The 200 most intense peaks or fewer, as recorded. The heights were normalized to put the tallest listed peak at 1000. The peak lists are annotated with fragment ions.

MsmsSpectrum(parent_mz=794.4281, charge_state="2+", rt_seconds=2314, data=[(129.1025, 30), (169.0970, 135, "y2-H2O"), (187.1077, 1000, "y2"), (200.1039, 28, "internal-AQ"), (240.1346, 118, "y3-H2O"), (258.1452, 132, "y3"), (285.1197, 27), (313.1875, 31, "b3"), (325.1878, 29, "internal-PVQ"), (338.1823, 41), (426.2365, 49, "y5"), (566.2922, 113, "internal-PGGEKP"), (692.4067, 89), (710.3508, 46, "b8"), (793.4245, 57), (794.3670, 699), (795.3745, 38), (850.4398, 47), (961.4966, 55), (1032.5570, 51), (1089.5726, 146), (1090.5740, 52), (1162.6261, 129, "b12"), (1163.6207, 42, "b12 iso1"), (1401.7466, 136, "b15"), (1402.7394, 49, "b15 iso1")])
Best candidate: LAQGPGGEKPVQPAAPA
P(correct): 90%
Other candidates: none close
PTMs: none
Calculated mass: 1586.8417 Da
Mass error: -0.0 ppm
Matched intensity: 60%
Bond coverage: 5 of 16
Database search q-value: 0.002
Neutral mass: 1586.842 Da
Cleavage: one end was not made by the enzyme
Stretches of unproven order: L1-Q3, G4-E8, K9-Q12, P13-A14, P16-A17

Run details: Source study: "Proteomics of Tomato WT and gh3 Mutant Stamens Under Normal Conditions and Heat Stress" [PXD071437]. The material is from Solanum lycopersicum. The digest was prepared with trypsin. The instrument used was Q Exactive.